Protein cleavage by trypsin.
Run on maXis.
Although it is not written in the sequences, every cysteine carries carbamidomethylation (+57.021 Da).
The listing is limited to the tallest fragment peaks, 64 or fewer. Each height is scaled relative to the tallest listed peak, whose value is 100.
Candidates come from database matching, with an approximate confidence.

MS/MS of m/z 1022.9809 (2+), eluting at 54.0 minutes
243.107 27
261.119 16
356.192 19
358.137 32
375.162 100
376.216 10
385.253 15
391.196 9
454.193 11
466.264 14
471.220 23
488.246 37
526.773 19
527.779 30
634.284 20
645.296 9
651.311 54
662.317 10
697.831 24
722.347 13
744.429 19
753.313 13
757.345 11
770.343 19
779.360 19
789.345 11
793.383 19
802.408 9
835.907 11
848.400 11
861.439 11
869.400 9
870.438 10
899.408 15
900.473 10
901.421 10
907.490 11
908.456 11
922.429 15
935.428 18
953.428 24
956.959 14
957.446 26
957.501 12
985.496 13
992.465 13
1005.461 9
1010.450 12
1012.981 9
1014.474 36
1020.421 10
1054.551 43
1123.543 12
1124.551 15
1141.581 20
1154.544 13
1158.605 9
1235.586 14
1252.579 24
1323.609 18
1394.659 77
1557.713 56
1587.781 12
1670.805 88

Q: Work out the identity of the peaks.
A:
243.107	y2-H2O
261.119	y2
356.192	INQ internal
358.137	y3-NH3
375.162	y3
391.196	YIN internal
471.220	y4-NH3
488.246	y4
634.284	y5-NH3
651.311	y5
662.317	b13²⁺
697.831	b14²⁺
722.347	y6
753.313	b7
770.343	b15-H2O²⁺
779.360	b15²⁺
793.383	y7
835.907	b16²⁺
922.429	y8
935.428	b9-H2O
953.428	b9
956.959	b18²⁺
1010.450	b10
1014.474	precursor-NH3²⁺
1123.543	b11
1124.551	b11 13C
1252.579	b12
1323.609	b13
1394.659	b14
1557.713	b15
1587.781	y15
1670.805	b16

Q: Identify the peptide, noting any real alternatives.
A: DDINSAHSLGLEAAYINQN, probability 99%

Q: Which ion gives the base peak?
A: The signal at m/z 375.162 is annotated y3: the last 3 residues (NQN), charge 1+.

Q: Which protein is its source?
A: Eukaryotic translation initiation factor 3 subunit D (At5g44320, Q9FKV6), residues 323 to 341 (shared; other genes: 1).